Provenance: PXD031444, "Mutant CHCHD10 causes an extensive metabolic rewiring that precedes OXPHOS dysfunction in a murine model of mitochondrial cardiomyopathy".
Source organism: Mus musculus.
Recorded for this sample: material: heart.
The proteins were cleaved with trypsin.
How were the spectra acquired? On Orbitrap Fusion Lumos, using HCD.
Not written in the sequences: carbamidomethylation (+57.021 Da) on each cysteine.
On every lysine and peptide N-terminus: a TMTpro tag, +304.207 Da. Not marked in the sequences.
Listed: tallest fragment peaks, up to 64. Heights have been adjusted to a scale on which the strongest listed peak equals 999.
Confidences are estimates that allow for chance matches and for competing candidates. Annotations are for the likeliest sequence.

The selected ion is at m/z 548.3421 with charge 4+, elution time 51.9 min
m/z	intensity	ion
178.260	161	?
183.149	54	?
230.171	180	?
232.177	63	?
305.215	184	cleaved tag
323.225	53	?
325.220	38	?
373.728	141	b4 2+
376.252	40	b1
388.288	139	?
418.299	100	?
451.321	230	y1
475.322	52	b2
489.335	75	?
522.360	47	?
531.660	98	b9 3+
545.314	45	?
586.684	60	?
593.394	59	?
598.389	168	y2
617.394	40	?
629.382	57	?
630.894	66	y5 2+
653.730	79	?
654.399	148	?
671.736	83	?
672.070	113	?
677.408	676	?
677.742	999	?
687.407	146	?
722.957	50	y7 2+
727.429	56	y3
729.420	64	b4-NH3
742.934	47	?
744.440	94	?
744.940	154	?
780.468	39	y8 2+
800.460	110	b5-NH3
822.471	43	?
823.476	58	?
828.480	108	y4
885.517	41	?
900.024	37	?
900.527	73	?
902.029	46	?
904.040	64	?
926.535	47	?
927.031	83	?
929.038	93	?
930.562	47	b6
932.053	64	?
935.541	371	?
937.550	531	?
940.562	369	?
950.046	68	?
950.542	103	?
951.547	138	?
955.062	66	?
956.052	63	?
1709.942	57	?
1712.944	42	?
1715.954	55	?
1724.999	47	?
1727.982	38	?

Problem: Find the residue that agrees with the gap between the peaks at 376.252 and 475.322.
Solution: The distance between the peaks is 99.070, which fits the residue mass of valine (V), 99.068.

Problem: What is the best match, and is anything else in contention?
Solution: AVRDALKTEFK 99%

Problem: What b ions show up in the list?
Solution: b1, b2, b4, b6 and b9.

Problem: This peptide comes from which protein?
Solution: ATP synthase F(1) complex subunit epsilon, mitochondrial (Atp5f1e, P56382), residues 22 to 32.

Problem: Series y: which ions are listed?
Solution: y1, y2, y3, y4, y5, y7 and y8.